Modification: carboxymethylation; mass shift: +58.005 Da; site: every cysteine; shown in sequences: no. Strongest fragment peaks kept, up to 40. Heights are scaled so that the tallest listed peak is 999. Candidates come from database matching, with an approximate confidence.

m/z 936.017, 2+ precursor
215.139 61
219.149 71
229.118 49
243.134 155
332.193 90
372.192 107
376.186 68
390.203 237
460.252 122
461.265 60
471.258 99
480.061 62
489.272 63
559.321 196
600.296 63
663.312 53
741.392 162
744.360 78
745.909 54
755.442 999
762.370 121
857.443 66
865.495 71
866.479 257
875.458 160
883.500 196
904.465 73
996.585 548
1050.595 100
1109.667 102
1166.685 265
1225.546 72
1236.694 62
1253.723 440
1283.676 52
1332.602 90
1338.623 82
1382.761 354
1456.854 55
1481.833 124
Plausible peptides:
1. ELFVESGILQPVVQGQK (0.99)
Chemical formula: C85H139N21O26; Theoretical neutral mass: 1870.0200 Da; Explained intensity: 82%; Precursor neutral mass: 1870.019 Da; Order taken from the database: E1-L2, P11-V12, G15-K17
Identified fragments: 755.442 y7 | 996.585 y9 | 1253.723 y12 | 1382.761 y13 | 1166.685 y11 | 866.479 y8-NH3 | 390.203 b3 | 559.321 y5 | 883.500 y8 | 875.458 b8 | 243.134 b2 | 1481.833 y14 | 460.252 y4 | 762.370 b7 | 372.192 b3-H2O | 1109.667 y10 | 471.258 b4-H2O | 332.193 y3 | 744.360 b7-H2O | 376.186 internal FVE | 857.443 b8-H2O | 489.272 b4 | 1236.694 y12-NH3 | 215.139 a2 | 229.118 internal VE

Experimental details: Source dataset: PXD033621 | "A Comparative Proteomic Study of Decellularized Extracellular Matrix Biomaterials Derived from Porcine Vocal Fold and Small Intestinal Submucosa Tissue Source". Sample source (organism): Sus scrofa. The digest was prepared with trypsin. Run on Orbitrap Fusion.